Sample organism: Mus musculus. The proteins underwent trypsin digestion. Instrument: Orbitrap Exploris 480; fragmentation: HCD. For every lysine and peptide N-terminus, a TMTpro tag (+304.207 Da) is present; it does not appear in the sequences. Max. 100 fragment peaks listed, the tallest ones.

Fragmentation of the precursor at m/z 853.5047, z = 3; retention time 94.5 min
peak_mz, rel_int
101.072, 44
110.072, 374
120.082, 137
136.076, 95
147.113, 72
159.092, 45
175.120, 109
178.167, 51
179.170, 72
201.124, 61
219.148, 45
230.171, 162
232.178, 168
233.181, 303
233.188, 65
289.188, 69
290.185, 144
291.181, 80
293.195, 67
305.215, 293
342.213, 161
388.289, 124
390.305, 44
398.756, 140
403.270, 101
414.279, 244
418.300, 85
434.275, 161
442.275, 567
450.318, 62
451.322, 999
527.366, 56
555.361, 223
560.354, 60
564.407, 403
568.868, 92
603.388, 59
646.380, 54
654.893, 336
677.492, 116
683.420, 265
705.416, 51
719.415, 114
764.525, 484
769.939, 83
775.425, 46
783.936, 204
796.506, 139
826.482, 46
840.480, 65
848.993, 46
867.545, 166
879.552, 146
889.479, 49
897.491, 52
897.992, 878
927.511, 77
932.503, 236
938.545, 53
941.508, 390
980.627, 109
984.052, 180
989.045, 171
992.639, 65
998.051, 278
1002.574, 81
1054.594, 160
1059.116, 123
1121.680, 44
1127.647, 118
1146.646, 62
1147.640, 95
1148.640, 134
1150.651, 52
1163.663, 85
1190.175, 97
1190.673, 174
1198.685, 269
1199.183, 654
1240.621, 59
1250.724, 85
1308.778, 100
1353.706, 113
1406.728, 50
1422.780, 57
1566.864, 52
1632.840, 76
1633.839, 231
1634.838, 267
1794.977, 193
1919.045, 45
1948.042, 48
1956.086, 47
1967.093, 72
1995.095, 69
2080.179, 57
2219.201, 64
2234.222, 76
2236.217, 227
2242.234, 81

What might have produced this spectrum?
* HLQLAIRGDEELDSLIK 99%

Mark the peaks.
451.32,y(1)
564.41,y(2)
677.49,y(3)
764.53,y(4)
879.55,y(5)
992.64,y(6)
1121.68,y(7)
1250.72,y(8)
1422.78,y(10)
938.55,y(14)++
1002.57,y(15)++
1059.12,y(16)++
442.28,b(1)
555.36,b(2)
683.42,b(3)
342.21,b(3)++
796.51,b(4)
398.76,b(4)++
867.55,b(5)
434.28,b(5)++
980.63,b(6)
568.87,b(7)++
1308.78,b(9)
654.89,b(9)++
719.42,b(10)++
1566.86,b(11)
783.94,b(11)++
840.48,b(12)++
1794.98,b(13)
897.99,b(13)++
941.51,b(14)++
1995.10,b(15)
998.05,b(15)++
1054.59,b(16)++
560.35,b(7)-NH3++
646.38,b(9)-NH3++
775.43,b(11)-NH3++
889.48,b(13)-NH3++
932.50,b(14)-H2O++
989.05,b(15)-H2O++
414.28,a(1)
527.37,a(2)
1967.09,a(15)
201.12,int SL
101.07,Q immonium
110.07,H immonium
305.22,tag ion

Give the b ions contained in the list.
b1, b2, b3, b4, b5, b6, b7, b9, b10, b11, b12, b13, b14, b15 and b16.